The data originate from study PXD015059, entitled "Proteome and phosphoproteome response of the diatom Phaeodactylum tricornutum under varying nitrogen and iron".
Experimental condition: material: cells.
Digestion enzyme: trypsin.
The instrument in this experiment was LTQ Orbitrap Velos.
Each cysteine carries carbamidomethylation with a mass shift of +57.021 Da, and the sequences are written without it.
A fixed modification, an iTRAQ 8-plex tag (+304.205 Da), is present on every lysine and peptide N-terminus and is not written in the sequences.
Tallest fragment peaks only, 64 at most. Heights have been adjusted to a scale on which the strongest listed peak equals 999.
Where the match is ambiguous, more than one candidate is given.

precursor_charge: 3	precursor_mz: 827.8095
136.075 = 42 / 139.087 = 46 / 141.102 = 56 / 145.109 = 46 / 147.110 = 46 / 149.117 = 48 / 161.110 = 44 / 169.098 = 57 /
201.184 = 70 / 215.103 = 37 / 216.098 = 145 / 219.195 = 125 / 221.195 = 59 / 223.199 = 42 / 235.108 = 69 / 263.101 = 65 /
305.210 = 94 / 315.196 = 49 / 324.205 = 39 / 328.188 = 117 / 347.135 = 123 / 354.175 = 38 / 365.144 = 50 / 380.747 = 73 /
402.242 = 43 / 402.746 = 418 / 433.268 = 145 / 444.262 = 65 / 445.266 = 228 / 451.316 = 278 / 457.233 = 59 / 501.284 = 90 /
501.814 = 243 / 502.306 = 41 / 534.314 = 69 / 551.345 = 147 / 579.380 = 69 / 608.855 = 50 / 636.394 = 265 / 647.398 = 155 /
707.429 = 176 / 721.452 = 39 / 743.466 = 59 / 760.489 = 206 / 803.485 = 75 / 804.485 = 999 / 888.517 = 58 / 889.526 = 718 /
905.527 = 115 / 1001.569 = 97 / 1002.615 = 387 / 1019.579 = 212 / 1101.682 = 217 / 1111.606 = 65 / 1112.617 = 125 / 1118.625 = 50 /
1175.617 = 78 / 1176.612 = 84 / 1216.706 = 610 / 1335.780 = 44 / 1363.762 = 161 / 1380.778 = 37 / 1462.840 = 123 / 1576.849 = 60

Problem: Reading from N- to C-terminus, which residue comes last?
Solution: It is lysine (K).

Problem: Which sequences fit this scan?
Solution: QTLLELVDFVNTPAGQK (0.99)

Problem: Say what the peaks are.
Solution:
141.102: int(PA-CO)
169.098: int(PA)
215.103: int(VD)
216.098: int(NT)
235.108: int(DF-CO)
263.101: int(DF)
305.210: intact tag
328.188: int(LVD)
354.175: int(PAGQ)
402.746: y5++
433.268: b1
444.262: y6-H2O++
451.316: y1
501.284: y7-H2O++
534.314: b2
579.380: y2
636.394: y3
647.398: b3
707.429: y4
743.466: b4-NH3
760.489: b4
804.485: y5
888.517: y6-NH3
889.526: b5
905.527: y6
1001.569: y7-H2O
1002.615: b6
1019.579: y7
1101.682: b7
1118.625: y8
1216.706: b8
1335.780: a9
1363.762: b9
1462.840: b10

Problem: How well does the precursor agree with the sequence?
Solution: Referenced to the computed m/z of 827.8106, the error is -1.3 ppm.

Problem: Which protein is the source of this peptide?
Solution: Serine/threonine protein phosphatase 2A regulatory subunit (PTTT1_LOCUS55656, A0A8J9SHK1), residues 44 to 60.